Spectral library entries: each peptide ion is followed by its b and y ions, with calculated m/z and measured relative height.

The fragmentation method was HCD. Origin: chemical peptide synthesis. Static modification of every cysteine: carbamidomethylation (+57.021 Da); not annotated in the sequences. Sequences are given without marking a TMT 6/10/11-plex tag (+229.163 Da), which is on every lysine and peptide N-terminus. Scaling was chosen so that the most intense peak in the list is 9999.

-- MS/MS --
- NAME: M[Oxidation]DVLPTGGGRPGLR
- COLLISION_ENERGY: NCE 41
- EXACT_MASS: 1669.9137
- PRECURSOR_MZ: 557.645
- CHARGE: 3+
peak	mz	abundance	label
1	175.119	8490	y1
2	221.642	274	y4²⁺
3	288.203	274	y2
4	328.204	411	y6²⁺
5	345.224	274	y3
6	356.714	411	y7²⁺
7	377.206	685	b1
8	385.225	2739	y8²⁺
9	435.749	411	y9²⁺
10	442.277	7397	y4
11	484.275	9999	y10²⁺
12	492.233	4245	b2
13	540.817	2739	y11²⁺
14	590.352	4521	y12²⁺
15	591.301	3152	b3
16	647.865	2602	y13²⁺
17	655.400	137	y6
18	692.366	274	b12²⁺
19	704.385	1918	b4
20	712.421	274	y7
21	769.443	1096	y8
22	870.490	1096	y9
23	967.543	5068	y10
24	1080.627	548	y11

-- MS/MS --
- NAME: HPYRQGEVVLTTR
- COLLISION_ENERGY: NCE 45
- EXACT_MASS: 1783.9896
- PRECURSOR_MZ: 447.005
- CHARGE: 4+
peak	mz	abundance	label
1	175.119	9999	y1
2	184.118	1200	b1²⁺
3	276.167	2600	y2
4	314.176	400	b3²⁺
5	323.514	200	b6³⁺
6	367.229	9599	b1
7	377.214	8700	y3
8	392.227	1999	b4²⁺
9	441.246	300	y11³⁺
10	456.256	600	b5²⁺
11	464.282	400	b2
12	484.767	1800	b6²⁺
13	490.298	8197	y4
14	549.288	8700	b7²⁺
15	589.367	1999	y5
16	598.822	500	b8²⁺
17	627.345	1100	b3
18	688.435	200	y6
19	968.526	200	b6
20	1002.558	100	y9
21	1097.569	1100	b7

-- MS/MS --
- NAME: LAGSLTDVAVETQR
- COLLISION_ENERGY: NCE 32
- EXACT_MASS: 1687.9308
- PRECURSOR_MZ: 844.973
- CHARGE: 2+
peak	mz	abundance	label
1	175.119	4443	y1
2	343.254	7778	b1
3	404.225	3332	y3
4	414.291	4443	b2
5	471.313	2221	b3
6	558.345	3332	b4
7	671.429	2221	b5
8	703.373	1111	y6
9	772.477	1111	b6
10	802.442	9999	y7
11	887.504	9999	b7
12	917.469	1111	y8
13	986.572	2221	b8
14	1018.516	2221	y9
15	1057.609	3332	b9
16	1131.600	1111	y10
17	1156.677	2221	b10
18	1218.632	1111	y11
19	1275.654	4443	y12
20	1285.720	2221	b11
21	1346.691	7778	y13
22	1514.826	1111	b13

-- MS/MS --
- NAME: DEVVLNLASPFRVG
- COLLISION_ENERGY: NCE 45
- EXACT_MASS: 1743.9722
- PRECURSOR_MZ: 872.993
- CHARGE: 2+
peak	mz	abundance	label
1	175.108	200	y2
2	331.209	700	y3
3	345.197	6498	b1
4	474.240	9999	b2
5	478.277	200	y4
6	573.308	7099	b3
7	575.330	1200	y5
8	662.362	500	y6
9	672.377	6000	b4
10	733.399	500	y7
11	785.461	2400	b5
12	846.483	300	y8
13	899.504	2400	b6
14	960.526	400	y9
15	1012.588	400	b7
16	1073.610	300	y10
17	1083.625	200	b8
18	1172.679	400	y11
19	1271.747	300	y12
20	1400.790	300	y13

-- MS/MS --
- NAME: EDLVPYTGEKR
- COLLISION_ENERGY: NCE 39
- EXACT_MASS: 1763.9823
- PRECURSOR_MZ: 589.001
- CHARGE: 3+
peak	mz	abundance	label
1	175.119	2700	y1
2	266.692	4399	y2²⁺
3	331.213	900	y3²⁺
4	359.213	1500	b1
5	359.724	400	y4²⁺
6	410.248	600	y5²⁺
7	474.240	9999	b2
8	491.780	200	y6²⁺
9	532.377	1000	y2
10	540.306	6498	y7²⁺
11	587.324	9599	b3
12	589.840	1200	y8²⁺
13	646.382	2199	y9²⁺
14	686.392	8500	b4
15	703.896	1100	y10²⁺
16	718.441	500	y4
17	783.445	200	b5
18	795.943	1000	b10²⁺
19	819.489	700	y5
20	946.508	300	b6
21	982.552	500	y6
22	1079.605	4199	y7
23	1178.673	300	y8
24	1233.620	200	b9

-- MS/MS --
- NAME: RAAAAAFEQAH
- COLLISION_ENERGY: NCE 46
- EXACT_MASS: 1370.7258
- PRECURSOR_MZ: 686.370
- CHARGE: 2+
peak	mz	abundance	label
1	156.077	9999	y1
2	227.114	1600	y2
3	335.714	700	b5²⁺
4	371.232	1200	b6²⁺
5	386.271	700	b1
6	444.766	600	b7²⁺
7	509.288	700	b8²⁺
8	528.346	300	b3
9	599.383	400	b4
10	670.420	900	b5
11	741.457	1500	b6
12	888.525	500	b7
13	1017.568	1100	b8
14	1145.626	200	b9